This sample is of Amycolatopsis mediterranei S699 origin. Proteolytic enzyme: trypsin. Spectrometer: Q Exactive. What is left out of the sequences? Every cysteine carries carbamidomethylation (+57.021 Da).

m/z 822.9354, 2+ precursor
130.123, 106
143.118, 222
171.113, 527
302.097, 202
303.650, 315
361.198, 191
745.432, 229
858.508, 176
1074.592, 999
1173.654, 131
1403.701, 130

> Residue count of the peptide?
Its length is 15 residues.

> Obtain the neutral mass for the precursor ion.
1643.856 Da; that is (m/z − 1.00728) times 2.

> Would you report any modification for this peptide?
No, there is none to report.

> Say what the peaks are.
361.198 -> y2 +WR, 745.432 -> y6, 858.508 -> y7 +L, 1074.592 -> y9 +SE, 1173.654 -> y10 +V, 1403.701 -> y12 +DD, 171.113 -> b2 +AV, 143.118 -> a2, 302.097 -> int ADD

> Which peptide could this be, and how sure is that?
1) AVADDVSELSALLWR, secure, 99%